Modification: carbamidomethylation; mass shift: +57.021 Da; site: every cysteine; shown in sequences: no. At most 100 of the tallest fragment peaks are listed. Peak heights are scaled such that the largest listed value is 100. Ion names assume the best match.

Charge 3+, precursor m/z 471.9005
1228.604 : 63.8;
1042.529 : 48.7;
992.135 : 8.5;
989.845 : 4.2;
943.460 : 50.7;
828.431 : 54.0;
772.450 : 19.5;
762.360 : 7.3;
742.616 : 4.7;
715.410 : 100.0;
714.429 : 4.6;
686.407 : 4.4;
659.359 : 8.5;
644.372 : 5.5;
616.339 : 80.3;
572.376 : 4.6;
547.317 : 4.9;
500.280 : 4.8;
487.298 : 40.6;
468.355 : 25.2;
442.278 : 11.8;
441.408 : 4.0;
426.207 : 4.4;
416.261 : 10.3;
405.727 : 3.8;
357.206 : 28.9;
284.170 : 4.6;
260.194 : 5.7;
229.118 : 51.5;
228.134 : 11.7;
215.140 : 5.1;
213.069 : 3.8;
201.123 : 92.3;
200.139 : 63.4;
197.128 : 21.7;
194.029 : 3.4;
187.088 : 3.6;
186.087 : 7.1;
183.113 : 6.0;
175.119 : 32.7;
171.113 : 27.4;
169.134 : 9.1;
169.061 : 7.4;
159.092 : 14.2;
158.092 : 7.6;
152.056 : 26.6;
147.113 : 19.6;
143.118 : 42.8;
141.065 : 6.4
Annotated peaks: y1 +R = 175.119 | y4 +GPI = 442.278 | y6²⁺ +RD = 357.206 | y7 +D = 828.431 | y8 +D = 943.460 | y9 +V = 1042.529 | y10 +W = 1228.604 | b2 +AN = 186.087 | b2-NH3 = 169.061 | a2 = 158.092 | int(RDGP) = 426.207 | imm. W = 159.092
Interpretation: ANWVDDRDGPIR
Match probability: 0.99
Runners-up: nothing close
PTMs: none
Calculated mass: 1412.6797 Da
Precursor error: -0.0 ppm
Share of listed intensity explained: 31%
Taxon: Caenorhabditis elegans
Stretches of unproven order: A1-N2, R7-D8, G9-I11

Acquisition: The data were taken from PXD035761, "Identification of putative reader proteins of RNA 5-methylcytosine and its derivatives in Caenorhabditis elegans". Material from Caenorhabditis elegans was analysed. Conditions of this sample: material: whole worm lysate, RNA bait pulldown; time: gravid adult; medium: NGM plates with E. coli HB101. Digestion: trypsin. Note that the instrument was Q Exactive. Multiply charged fragments may be listed at their singly charged m/z, since the data were charge-deconvoluted.